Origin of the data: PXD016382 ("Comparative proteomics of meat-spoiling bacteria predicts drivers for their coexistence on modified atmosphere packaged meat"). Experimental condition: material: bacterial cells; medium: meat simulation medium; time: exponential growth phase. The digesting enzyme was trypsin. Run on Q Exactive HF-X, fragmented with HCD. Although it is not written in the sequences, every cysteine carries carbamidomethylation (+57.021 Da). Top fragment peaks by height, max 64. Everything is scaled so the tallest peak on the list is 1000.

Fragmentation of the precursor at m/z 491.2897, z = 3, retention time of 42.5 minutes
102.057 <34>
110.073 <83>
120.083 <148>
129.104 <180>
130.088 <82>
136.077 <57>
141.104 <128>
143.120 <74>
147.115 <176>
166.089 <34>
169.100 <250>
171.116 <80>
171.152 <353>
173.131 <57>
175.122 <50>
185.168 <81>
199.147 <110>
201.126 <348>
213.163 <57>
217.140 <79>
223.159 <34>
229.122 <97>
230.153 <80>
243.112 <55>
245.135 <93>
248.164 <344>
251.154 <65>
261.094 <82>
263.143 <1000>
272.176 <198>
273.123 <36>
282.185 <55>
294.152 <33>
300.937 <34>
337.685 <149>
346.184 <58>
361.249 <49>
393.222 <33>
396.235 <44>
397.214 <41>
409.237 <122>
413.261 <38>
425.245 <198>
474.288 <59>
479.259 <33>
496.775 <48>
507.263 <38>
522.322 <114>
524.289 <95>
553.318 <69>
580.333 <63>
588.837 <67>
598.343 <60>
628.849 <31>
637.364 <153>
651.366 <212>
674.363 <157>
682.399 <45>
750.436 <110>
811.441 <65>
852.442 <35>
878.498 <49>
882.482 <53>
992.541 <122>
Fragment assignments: 175.122 -> y1 +R, 272.176 -> y2 +P, 409.237 -> y3 +H, 522.322 -> y4 +L, 651.366 -> y5 +E, 750.436 -> y6 +V, 878.498 -> y7 +Q, 992.541 -> y8 +N, 496.775 -> y8²⁺, 553.318 -> y9²⁺ +I, 588.837 -> y10²⁺ +A, 637.364 -> y11²⁺ +P, 425.245 -> y11³⁺, 199.147 -> b2 +VV, 628.849 -> y11-NH3²⁺, 171.152 -> a2, 282.185 -> internal-PAI, 524.289 -> internal-PAINQ, 102.057 -> Imm-E, 110.073 -> Imm-H
Ranking:
1) VVPAINQVELHPR 99%
Monoisotopic mass: 1470.8307 Da
Bond coverage: 11 of 12
Protein's organism: Brochothrix thermosphacta
Order taken from the database: none